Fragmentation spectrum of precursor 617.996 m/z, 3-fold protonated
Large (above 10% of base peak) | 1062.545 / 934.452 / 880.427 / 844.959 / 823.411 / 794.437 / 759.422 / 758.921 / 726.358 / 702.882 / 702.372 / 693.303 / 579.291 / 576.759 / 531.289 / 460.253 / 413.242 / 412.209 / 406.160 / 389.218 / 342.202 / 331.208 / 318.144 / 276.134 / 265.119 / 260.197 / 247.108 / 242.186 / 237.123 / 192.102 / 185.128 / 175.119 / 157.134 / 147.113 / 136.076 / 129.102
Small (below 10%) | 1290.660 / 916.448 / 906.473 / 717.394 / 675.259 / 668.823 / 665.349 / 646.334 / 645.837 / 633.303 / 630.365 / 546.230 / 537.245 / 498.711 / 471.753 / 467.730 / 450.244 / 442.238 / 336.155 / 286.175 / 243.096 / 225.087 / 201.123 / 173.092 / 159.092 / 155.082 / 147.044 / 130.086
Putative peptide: YTALLDLKPGDEFEIK
Estimated probability: 99%
Monoisotopic mass: 1850.9666 Da
Measured neutral mass: 1850.966 Da
Order not shown by the fragments: D6-L7, P9-D11, E12-E14
Peak identities: {"129.102": "y1-H2O", "130.086": "y1-NH3", "136.076": "Y immonium", "147.113": "y1", "155.082": "int(PG)", "157.134": "int(AL-CO)", "173.092": "int(TA)", "185.128": "int(AL)", "237.123": "a2", "242.186": "y2-H2O", "247.108": "b2-H2O", "260.197": "y2", "265.119": "b2", "286.175": "int(TAL)", "318.144": "b3-H2O", "336.155": "b3", "342.202": "int(LLD)", "406.160": "int(EFE)", "413.242": "int(ALLD)", "467.730": "y8++", "645.837": "y11++", "646.334": "y11++ isotope", "665.349": "y5", "675.259": "int(PGDEFE)", "702.372": "y12++", "702.882": "y12++ isotope", "758.921": "y13++", "759.422": "y13++ isotope", "794.437": "y14++", "844.959": "y15++", "916.448": "y8-H2O", "934.452": "y8", "1062.545": "y9", "1290.660": "y11"}

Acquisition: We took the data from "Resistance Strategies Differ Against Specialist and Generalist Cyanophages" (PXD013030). The sample: organism: Synechococcus; treatment: cyanophage infection. Protein digestion was performed with trypsin. Instrument: Q Exactive; fragmentation: HCD.